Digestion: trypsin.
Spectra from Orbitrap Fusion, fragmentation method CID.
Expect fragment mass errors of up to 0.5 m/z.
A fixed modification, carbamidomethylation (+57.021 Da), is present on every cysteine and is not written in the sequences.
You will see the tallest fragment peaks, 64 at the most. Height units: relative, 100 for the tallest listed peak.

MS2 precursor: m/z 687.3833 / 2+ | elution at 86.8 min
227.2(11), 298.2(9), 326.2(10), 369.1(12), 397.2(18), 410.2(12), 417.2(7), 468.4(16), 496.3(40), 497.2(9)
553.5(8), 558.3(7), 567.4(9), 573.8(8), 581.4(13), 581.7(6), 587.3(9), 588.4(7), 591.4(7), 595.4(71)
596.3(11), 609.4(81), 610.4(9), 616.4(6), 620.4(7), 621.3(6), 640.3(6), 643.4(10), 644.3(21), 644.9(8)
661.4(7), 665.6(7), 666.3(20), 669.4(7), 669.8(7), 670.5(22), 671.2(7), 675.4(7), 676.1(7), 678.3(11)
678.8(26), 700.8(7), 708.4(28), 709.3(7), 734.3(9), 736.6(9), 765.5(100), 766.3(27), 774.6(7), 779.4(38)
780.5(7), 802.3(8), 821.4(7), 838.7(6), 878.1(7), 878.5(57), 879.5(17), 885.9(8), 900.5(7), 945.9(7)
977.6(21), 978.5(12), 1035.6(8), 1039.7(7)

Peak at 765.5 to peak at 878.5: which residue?
Gap of 113.0 observed, consistent with residue mass 113.1 for leucine or isoleucine (L/I).

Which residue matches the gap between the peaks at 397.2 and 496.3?
Between the peaks lies a gap of 99.1, matching valine (V), for which the residue mass is 99.1.

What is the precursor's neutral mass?
By the relation M = (m/z − 1.00728) × 2, M is 1372.752 Da.

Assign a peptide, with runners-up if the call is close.
APEVVLGLPYSTK (0.99)

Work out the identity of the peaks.
y7 (765.5) | b6 (609.4) | y5 (595.4) | y8 (878.5) | b5 (496.3) | b8 (779.4) | y6 (708.4) | y9 (977.6) | b7 (666.3) | b4 (397.2) | y8 M+1 (879.5) | a5 (468.4) | a6 (581.4) | y9 M+1 (978.5) | parent-H2O 2+ (678.3) | y5 M+1 (596.3) | b5 M+1 (497.2) | b3 (298.2) | b6 M+1 (610.4) | b10 (1039.7) | b8 M+1 (780.5) | b6-H2O (591.4) | y6 M+1 (709.3)

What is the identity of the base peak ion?
The m/z 765.5 peak is y7, meaning the last 7 residues (GLPYSTK), charge 1+.

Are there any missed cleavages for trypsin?
None present.

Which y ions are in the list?
y5, y6, y7, y8 and y9.